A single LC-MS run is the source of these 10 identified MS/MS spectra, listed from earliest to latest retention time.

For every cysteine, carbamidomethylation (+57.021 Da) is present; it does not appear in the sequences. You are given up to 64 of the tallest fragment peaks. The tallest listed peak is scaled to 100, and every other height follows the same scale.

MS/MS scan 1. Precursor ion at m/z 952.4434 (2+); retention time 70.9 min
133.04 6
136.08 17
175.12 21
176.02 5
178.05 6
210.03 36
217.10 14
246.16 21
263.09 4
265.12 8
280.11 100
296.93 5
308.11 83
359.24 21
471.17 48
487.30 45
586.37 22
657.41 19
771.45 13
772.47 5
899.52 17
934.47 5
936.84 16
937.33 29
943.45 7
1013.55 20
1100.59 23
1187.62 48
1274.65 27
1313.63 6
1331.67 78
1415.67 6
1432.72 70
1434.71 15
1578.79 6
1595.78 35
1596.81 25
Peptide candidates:
  CFYTGSSSNQNAVQLAR with an M+1 precursor 0.99
Backbone bonds with an ion: 15 of 16 | Residues whose order the peaks leave open: C1-F2
Annotated peaks: a(1) = 133.04, Imm-Y = 136.08, y(1) = 175.12, y(2) = 246.16, internal-YT = 265.12, a(2) = 280.11, b(2) = 308.11, y(3) = 359.24, b(3) = 471.17, y(4) = 487.30, y(5) = 586.37, y(6) = 657.41, y(7) = 771.45, y(8) = 899.52, y(9) = 1013.55, y(10) = 1100.59, y(11) = 1187.62, y(12) = 1274.65, y(13) = 1331.67, y(14) = 1432.72, y(15) = 1595.78

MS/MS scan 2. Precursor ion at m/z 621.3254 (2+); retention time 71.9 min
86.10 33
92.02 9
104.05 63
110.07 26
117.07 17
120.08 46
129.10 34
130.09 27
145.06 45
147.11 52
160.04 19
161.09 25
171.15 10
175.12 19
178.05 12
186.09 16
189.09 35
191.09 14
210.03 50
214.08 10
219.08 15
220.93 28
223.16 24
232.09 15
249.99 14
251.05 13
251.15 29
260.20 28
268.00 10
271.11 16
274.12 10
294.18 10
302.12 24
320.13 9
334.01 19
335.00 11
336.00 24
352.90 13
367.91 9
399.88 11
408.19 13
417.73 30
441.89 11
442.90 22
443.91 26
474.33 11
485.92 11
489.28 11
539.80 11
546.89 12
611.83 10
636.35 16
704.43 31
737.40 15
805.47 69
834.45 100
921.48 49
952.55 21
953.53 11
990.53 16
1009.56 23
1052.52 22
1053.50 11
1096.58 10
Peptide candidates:
  SGSGFTTETILK with an M+1 precursor 0.99
Backbone bonds with an ion: 8 of 11 | Residues whose order the peaks leave open: S1-G2, T7-E8, T9-I10
Annotated peaks: Imm-L/I = 86.10, a(2) = 117.07, Imm-F = 120.08, y(1)-H2O = 129.10, y(1)-NH3 = 130.09, b(2) = 145.06, y(1) = 147.11, b(3)-H2O = 214.08, b(3) = 232.09, y(2) = 260.20, b(4)-H2O = 271.11, y(4) = 474.33, y(10)-H2O^2 = 539.80, p-H2O^2 = 611.83, y(6) = 704.43, y(7) = 805.47, y(8) = 952.55, y(9) = 1009.56, y(10) = 1096.58

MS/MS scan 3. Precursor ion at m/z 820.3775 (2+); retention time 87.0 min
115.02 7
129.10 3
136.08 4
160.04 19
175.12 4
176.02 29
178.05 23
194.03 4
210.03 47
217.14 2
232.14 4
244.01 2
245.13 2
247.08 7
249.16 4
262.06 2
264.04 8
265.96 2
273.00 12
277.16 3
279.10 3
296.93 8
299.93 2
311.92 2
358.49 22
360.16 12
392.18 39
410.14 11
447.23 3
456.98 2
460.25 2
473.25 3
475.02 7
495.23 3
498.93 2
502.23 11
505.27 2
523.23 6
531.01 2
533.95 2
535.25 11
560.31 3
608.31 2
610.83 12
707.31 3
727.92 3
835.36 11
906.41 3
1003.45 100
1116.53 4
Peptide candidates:
  LYDMLPAGAGDSSEGR with an M+1 precursor 0.99
Backbone bonds with an ion: 10 of 15 | Residues whose order the peaks leave open: L1-Y2, G8-A9, G10-D11, S12-E14
Annotated peaks: Imm-Y = 136.08, y(1) = 175.12, internal-ML-CO = 217.14, y(2) = 232.14, internal-ML = 245.13, internal-DM = 247.08, a(2) = 249.16, b(2) = 277.16, internal-YD = 279.10, internal-DML = 360.16, b(3) = 392.18, internal-YDM = 410.14, a(4) = 495.23, y(11)^2 = 502.23, b(4) = 523.23, y(5) = 535.25, y(7) = 707.31, y(9) = 835.36, y(10) = 906.41, y(11) = 1003.45, y(12) = 1116.53

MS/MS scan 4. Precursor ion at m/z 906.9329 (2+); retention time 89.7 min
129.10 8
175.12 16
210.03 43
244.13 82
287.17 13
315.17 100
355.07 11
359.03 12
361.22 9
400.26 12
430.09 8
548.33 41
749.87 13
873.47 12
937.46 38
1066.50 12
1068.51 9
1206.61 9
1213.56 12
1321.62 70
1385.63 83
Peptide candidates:
  SGVAIN[+0.9840]GFEGGQM[+15.9949]PLYR 0.90
Error: +0.0 ppm | Backbone bonds with an ion: 8 of 16 | Residues whose order the peaks leave open: S1-V3, N6-G7, G10-M13, P14-Y16
Annotated peaks: y(1) = 175.12, b(3) = 244.13, a(4) = 287.17, b(4) = 315.17, y(4) = 548.33, y(13)^2 = 749.87, y(8)-CH4SO = 873.47, y(8) = 937.46, y(9) = 1066.50, y(11)-CH4SO = 1206.61, y(10) = 1213.56, y(12)-CH4SO = 1321.62, y(12) = 1385.63

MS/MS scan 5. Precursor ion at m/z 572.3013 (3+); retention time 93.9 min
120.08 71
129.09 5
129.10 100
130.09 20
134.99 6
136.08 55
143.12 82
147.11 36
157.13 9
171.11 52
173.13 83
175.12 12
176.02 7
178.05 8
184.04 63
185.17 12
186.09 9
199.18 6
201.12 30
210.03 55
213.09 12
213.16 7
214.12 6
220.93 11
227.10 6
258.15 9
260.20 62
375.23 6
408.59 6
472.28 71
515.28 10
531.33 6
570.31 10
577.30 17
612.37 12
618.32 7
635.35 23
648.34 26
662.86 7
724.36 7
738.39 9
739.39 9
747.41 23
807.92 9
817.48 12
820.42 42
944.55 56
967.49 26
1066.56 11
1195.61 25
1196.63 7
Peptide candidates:
  VAGYKEVFGQYPDIK with an M+1 precursor 0.99
Backbone bonds with an ion: 11 of 14 | Residues whose order the peaks leave open: G3-K5, G9-Q10
Annotated peaks: Imm-F = 120.08, y(1)-H2O = 129.10, y(1)-NH3 = 130.09, Imm-Y = 136.08, a(2) = 143.12, y(1) = 147.11, b(2) = 171.11, internal-GQ = 186.09, internal-PD = 213.09, internal-KE = 258.15, y(2) = 260.20, y(3) = 375.23, y(4) = 472.28, y(5)-NH3 = 618.32, y(5) = 635.35, b(6) = 648.34, b(7) = 747.41, y(14)^2 = 807.92, y(7) = 820.42, y(8) = 967.49, y(9) = 1066.56, y(10) = 1195.61

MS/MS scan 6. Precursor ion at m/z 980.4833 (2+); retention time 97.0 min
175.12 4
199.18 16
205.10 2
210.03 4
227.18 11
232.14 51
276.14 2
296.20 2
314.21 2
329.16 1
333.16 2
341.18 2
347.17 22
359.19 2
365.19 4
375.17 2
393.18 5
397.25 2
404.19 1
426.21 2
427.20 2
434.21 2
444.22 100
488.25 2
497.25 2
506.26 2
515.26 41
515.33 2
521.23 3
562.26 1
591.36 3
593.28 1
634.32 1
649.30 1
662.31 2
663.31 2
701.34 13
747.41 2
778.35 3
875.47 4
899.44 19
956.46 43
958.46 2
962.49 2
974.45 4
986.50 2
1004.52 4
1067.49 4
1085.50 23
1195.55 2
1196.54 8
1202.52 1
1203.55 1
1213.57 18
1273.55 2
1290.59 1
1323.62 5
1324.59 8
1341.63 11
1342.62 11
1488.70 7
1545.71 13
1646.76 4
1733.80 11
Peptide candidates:
  ILSTGFQQEGPTWAPN[+0.9840]GR 0.99
Error: +1.7 ppm | Backbone bonds with an ion: 15 of 17 | Residues whose order the peaks leave open: P11-T12
Annotated peaks: y(1) = 175.12, a(2) = 199.18, internal-GF = 205.10, b(2) = 227.18, y(2) = 232.14, internal-FQ = 276.14, b(3)-H2O = 296.20, b(3) = 314.21, y(3)-H2O = 329.16, internal-GFQ = 333.16, y(3) = 347.17, internal-LSTG = 359.19, internal-STGF = 393.18, b(4)-H2O = 397.25, internal-FQQ = 404.19, y(4)-H2O = 426.21, y(4)-NH3 = 427.20, internal-TGFQ = 434.21, y(4) = 444.22, y(5) = 515.26, y(12)-H2O^2 = 662.31, y(6) = 701.34, b(7) = 747.41, b(8) = 875.47, y(8) = 899.44, y(9) = 956.46, b(9)-H2O = 986.50, b(9) = 1004.52, y(10)-H2O = 1067.49, y(10) = 1085.50, y(11)-H2O = 1195.55, y(11)-NH3 = 1196.54, y(11) = 1213.57, y(12)-H2O = 1323.62, y(12)-NH3 = 1324.59, y(12) = 1341.63, y(12) M+1 = 1342.62, y(13) = 1488.70, y(14) = 1545.71, y(15) = 1646.76, y(16) = 1733.80

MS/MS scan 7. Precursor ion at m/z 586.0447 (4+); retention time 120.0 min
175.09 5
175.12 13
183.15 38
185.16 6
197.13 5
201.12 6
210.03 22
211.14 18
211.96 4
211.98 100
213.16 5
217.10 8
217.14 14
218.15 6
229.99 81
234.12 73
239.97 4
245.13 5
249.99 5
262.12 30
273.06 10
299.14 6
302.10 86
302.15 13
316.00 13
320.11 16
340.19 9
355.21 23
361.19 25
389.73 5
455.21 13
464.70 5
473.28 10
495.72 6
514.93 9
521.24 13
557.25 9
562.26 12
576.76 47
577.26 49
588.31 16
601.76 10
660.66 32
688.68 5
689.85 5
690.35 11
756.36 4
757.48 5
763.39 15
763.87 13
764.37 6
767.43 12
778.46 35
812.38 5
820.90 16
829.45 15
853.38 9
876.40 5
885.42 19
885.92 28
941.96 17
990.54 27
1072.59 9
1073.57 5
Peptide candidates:
  NFVPLEDFGGHHPDPNLVHAK with an M+1 precursor 0.99
Backbone bonds with an ion: 11 of 20 | Residues whose order the peaks leave open: N1-F2, G9-H12, P13-D14, P15-V18, A20-K21
Annotated peaks: y(2)-NH3 = 201.12, y(2) = 218.15, a(2) = 234.12, b(2) = 262.12, internal-PLE = 340.19, y(3) = 355.21, b(3) = 361.19, y(7)^2 = 389.73, internal-PLED = 455.21, y(18)^3 = 660.66, y(13)^2 = 689.85, y(13)^2 M+1 = 690.35, y(14)^2 = 763.39, y(7) = 778.46, y(15)-NH3^2 = 812.38, y(15)^2 = 820.90, y(16)^2 = 885.42, y(16)^2 M+1 = 885.92, y(17)^2 = 941.96, y(9) = 990.54

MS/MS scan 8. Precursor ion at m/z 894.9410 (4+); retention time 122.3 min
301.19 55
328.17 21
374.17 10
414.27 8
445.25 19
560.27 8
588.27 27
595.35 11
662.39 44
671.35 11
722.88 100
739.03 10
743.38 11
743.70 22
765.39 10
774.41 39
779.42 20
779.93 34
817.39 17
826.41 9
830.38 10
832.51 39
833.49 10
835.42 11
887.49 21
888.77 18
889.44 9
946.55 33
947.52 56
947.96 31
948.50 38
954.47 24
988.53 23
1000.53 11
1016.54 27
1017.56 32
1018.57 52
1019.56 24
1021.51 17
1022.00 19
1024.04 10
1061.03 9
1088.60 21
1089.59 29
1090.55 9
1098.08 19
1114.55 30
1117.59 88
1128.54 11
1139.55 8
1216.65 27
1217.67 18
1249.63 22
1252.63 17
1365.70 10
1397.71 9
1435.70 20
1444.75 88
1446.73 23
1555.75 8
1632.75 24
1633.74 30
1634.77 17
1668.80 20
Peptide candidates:
  LSGADAIHPGYGLLSESPEFVDACAAN[+0.9840]GITFIGPK with an M+1 precursor 0.90
Backbone bonds with an ion: 17 of 34 | Residues whose order the peaks leave open: L1-H8, P9-G12, S15-S17, P18-E19, G28-I29, T30-F31, G33-K35
Annotated peaks: y(3) = 301.19, internal-PEF = 374.17, y(4) = 414.27, internal-PEFVD = 588.27, y(6) = 662.39, b(8) = 765.39, y(8) = 832.51, y(9) = 947.52, b(19)^2 = 947.96, y(18)^2 = 954.47, y(10)-H2O = 1000.53, y(10) = 1018.57, b(20)^2 = 1021.51, y(11) = 1089.59, b(22)^2 = 1128.54, b(12) = 1139.55, y(12) = 1249.63, b(13) = 1252.63, b(14) = 1365.70, y(14) = 1435.70, b(17) = 1668.80

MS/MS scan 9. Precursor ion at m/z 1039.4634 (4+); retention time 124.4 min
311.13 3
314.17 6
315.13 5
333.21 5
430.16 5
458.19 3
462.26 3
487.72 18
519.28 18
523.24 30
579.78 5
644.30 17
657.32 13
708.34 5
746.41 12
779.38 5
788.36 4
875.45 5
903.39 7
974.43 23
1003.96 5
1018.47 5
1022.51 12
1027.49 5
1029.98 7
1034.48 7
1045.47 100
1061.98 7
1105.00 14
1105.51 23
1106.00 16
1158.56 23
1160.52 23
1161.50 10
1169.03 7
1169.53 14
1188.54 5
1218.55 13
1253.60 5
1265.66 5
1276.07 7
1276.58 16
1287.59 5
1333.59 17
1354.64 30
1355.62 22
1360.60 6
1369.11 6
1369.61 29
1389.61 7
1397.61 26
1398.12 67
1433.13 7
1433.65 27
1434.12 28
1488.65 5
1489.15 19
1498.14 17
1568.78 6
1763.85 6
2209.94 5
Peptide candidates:
  AGDADKVMDAAIEAGADDVQSDEDGHTITCAFENLGEVSK with an M+3 precursor 0.99
Backbone bonds with an ion: 26 of 39 | Residues whose order the peaks leave open: A1-A4, K6-V7, S21-D22, E23-H26, T27-I28, C30-A31, N34-L35, V38-K40
Annotated peaks: internal-AIE = 314.17, b(4) = 315.13, y(3) = 333.21, b(5) = 430.16, internal-DDVQ = 458.19, y(4) = 462.26, b(10)^2 = 487.72, y(5) = 519.28, b(11)^2 = 523.24, b(12)^2 = 579.78, b(13)^2 = 644.30, b(7) = 657.32, b(15)^2 = 708.34, y(7) = 746.41, b(8) = 788.36, y(8) = 875.45, b(9) = 903.39, b(10) = 974.43, y(18)^2 = 1003.96, y(9) = 1022.51, b(11) = 1045.47, y(20)^2 = 1105.00, y(20)^2 M+1 = 1105.51, b(12) = 1158.56, y(21)-NH3^2 = 1160.52, y(21)^2 = 1169.03, y(21)^2 M+1 = 1169.53, y(22)^2 = 1218.55, y(11) = 1253.60, y(23)^2 = 1276.07, y(23)^2 M+1 = 1276.58, b(13) = 1287.59, y(24)^2 = 1333.59, y(12) = 1354.64, y(25)-NH3^2 = 1360.60, y(25)^2 = 1369.11, y(25)^2 M+1 = 1369.61, y(26)^2 = 1397.61, y(26)^2 M+1 = 1398.12, y(27)^2 = 1433.13, y(28)-H2O^2 = 1488.65, y(28)-NH3^2 = 1489.15, y(14) = 1568.78

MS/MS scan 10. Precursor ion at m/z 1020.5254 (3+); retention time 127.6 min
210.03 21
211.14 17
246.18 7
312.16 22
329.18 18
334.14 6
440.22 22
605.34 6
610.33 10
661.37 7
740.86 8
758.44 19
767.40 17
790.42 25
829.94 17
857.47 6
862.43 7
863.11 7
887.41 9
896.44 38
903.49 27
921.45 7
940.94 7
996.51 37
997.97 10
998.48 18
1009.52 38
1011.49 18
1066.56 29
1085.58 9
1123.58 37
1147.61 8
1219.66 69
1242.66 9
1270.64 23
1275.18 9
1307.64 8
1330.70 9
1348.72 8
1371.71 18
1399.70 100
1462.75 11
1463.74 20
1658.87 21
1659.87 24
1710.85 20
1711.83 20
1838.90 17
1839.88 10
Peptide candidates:
  IREVYELYGFEPVDQPLIEYTDALGK with an M+2 precursor 0.99
Backbone bonds with an ion: 13 of 25 | Residues whose order the peaks leave open: I1-Y5, P12-V13, P16-L17, Y20-K26
Annotated peaks: internal-PL = 211.14, internal-PVD = 312.16, internal-GFE = 334.14, y(8)-NH3^2 = 440.22, y(11)^2 = 610.33, b(5) = 661.37, y(7) = 767.40, b(6) = 790.42, y(15)^2 = 829.94, y(8) = 896.44, b(7) = 903.49, y(18)^2 = 996.51, y(9) = 1009.52, b(8) = 1066.56, b(9) = 1123.58, y(11) = 1219.66, a(10) = 1242.66, b(10) = 1270.64, y(12)-NH3 = 1330.70, a(11) = 1371.71, b(11) = 1399.70, y(13) = 1462.75, y(25)-H2O^2 = 1463.74, y(15) = 1658.87, y(15) M+1 = 1659.87, b(14) = 1710.85, b(15) = 1838.90

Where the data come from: Proteins were proteolysed with trypsin. Acquisition was done on Q Exactive.